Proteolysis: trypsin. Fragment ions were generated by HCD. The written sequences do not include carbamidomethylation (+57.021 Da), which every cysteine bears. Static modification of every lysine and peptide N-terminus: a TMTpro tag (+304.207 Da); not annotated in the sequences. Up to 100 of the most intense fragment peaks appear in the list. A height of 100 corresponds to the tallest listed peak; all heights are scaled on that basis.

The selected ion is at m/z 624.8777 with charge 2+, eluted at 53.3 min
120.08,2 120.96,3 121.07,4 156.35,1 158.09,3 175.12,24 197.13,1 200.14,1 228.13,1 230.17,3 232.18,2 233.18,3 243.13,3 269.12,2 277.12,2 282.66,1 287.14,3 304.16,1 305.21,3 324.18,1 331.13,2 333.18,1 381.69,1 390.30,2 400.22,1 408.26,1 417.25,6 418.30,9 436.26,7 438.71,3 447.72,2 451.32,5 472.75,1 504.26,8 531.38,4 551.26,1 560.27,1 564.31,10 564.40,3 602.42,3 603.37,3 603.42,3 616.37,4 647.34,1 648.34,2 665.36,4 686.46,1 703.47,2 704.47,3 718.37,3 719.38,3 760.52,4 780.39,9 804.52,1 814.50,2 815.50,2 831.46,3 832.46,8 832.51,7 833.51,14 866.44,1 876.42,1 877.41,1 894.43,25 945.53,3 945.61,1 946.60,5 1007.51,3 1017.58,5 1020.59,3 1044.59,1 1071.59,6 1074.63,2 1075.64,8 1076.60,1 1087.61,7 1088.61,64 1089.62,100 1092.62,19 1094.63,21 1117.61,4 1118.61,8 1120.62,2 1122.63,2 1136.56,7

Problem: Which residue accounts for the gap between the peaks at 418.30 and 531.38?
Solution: Taking the difference yields 113.08, in agreement with leucine or isoleucine (L/I), residue mass 113.08.

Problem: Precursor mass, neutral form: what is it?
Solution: 1247.741 Da = 2 × (m/z − 1.00728).

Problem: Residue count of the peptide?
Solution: Its length is 8 residues.

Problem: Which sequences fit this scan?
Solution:
* LLATEIER - confident

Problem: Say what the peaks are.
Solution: y1-NH3 = 158.09; y1 = 175.12; y2-NH3 = 287.14; y2 = 304.16; intact tag = 305.21; a1 = 390.30; y3-NH3 = 400.22; y3 = 417.25; b1 = 418.30; b2 = 531.38; b3 = 602.42; y5 = 647.34; b4 = 703.47; y6 = 718.37; a5 = 804.52; b5-H2O = 814.50; y7 = 831.46; b5 = 832.51; b7 = 1074.63